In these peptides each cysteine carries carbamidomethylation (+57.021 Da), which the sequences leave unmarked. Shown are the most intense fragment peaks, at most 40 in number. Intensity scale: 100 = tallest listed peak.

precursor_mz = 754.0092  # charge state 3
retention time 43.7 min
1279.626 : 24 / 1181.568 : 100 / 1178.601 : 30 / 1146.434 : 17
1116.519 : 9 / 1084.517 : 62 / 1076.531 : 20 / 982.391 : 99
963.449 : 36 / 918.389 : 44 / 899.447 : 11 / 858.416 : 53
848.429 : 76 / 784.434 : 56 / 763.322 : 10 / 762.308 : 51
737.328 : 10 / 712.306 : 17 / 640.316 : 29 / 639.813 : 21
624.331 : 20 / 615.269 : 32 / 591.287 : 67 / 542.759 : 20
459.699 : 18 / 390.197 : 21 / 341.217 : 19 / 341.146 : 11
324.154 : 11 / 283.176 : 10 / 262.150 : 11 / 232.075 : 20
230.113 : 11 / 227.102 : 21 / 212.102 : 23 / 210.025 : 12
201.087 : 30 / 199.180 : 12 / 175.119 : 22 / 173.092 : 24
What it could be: {"EREEAM(ox)YGPPPEPELEAGDK": "90%"}
PTMs: oxidation on M6
Elemental formula: C96H146N24O37S
Calculated monoisotopic mass: 2259.0001 Da
Precursor mass error: +2.5 ppm
Intensity explained: 58%
Bonds covered: 7 of 19
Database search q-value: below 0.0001
Observed mass: 2259.006 Da
Order not shown by the fragments: E1-A5, Y7-G8, P11-E12, P13-E16, A17-K20
Peak identities: 390.20 (y4); 858.42 (y8); 1084.52 (y10); 542.76 (y10^2+); 1181.57 (y11); 591.29 (y11^2+); 639.81 (y12^2+); 615.27 (b5); 762.31 (b6); 982.39 (b8); 918.39 (b8-64); 173.09 (internal EA-28); 201.09 (internal EA); 227.10 (internal PE); 324.15 (internal PPE); 640.32 (y12^2+ M+1)

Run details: The sample was obtained from Phaeocystis antarctica. Proteins were proteolysed with trypsin. Recorded on Q Exactive.